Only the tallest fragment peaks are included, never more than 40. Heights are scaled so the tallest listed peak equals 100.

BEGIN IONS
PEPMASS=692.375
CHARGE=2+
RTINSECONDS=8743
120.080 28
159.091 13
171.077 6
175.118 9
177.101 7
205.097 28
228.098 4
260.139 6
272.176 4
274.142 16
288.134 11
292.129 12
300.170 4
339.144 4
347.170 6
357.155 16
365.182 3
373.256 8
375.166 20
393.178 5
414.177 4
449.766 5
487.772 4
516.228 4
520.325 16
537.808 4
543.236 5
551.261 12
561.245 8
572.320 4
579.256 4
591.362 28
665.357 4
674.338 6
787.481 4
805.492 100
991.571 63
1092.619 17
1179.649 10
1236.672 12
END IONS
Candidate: FGSTWLTAFVVR
ID confidence: 0.99
Molecular formula: C67H98N16O16; Calculated mass: 1382.7347 Da; Cleavages seen: 9 of 11; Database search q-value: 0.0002; From protein: NTR domain-containing protein (HPBE_LOCUS16109, A0A183G3U2); Protein positions: 379-390; Organism: Heligmosomoides polygyrus; Residues the ladder does not order: L6-T7
Ions assigned:
| m/z | ion |
|---|---|
| 120.080 | Imm-F |
| 159.091 | Imm-W |
| 175.118 | y1 |
| 177.101 | a2 |
| 205.097 | b2 |
| 260.139 | internal TW-CO |
| 272.176 | internal WL-CO |
| 288.134 | internal TW |
| 292.129 | b3 |
| 300.170 | internal WL |
| 365.182 | a4 |
| 373.256 | y3 |
| 375.166 | b4-H2O |
| 393.178 | b4 |
| 487.772 | y8-NH3 2+ |
| 520.325 | y4 |
| 537.808 | y9-H2O 2+ |
| 551.261 | a5 |
| 561.245 | b5-H2O |
| 579.256 | b5 |
| 591.362 | y5 |
| 787.481 | y7-H2O |
| 805.492 | y7 |
| 991.571 | y8 |
| 1092.619 | y9 |
| 1179.649 | y10 |
| 1236.672 | y11 |

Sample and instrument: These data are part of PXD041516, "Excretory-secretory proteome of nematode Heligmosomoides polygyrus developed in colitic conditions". Source species: Heligmosomoides polygyrus bakeri. The protease here was trypsin. Mass spectrometer: LTQ Orbitrap Elite.